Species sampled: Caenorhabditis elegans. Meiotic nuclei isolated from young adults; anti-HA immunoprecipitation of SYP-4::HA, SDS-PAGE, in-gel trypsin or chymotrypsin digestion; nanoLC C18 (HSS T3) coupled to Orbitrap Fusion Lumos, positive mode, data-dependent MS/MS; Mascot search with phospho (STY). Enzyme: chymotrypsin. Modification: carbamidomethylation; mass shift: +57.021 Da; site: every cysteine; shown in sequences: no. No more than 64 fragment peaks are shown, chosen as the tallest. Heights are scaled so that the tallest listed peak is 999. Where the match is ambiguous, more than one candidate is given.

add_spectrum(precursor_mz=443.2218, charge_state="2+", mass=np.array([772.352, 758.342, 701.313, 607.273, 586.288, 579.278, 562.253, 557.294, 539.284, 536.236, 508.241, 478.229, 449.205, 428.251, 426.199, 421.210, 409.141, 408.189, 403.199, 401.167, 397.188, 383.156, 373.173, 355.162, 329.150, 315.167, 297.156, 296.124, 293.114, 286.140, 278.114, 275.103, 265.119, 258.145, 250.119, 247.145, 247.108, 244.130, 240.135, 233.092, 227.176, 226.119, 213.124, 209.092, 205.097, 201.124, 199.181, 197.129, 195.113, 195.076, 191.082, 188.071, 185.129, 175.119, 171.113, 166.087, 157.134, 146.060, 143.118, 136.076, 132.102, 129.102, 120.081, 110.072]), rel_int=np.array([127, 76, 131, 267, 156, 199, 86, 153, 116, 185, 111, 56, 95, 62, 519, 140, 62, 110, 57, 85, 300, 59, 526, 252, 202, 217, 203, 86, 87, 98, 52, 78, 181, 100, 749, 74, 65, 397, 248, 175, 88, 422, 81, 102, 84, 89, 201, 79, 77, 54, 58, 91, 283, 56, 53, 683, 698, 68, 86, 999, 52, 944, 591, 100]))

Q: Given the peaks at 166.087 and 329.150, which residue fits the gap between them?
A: Between the peaks lies a gap of 163.063, matching tyrosine (Y), for which the residue mass is 163.063.

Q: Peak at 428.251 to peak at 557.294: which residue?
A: Gap of 129.043 observed, consistent with residue mass 129.043 for glutamate (E).

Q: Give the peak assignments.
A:
166.09 → y1 +F
329.15 → y2 +Y
586.29 → y4 +KE
701.31 → y5 +D
772.35 → y6 +A
185.13 → b2 +LA
428.25 → b4 +DK
557.29 → b5 +E
539.28 → b5-H2O
157.13 → a2
315.17 → internal-ADK
355.16 → internal-DKE-H2O
373.17 → internal-DKE
403.20 → internal-KEY-H2O
421.21 → internal-KEY
536.24 → internal-DKEY
120.08 → imm(F)
136.08 → imm(Y)

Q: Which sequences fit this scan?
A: {"LADKEYF": "98%"}

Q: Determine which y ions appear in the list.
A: y1, y2, y4, y5 and y6.

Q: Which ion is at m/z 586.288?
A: The annotation at m/z 586.288 is y4, which stands for the last 4 residues (KEYF), charge 1+.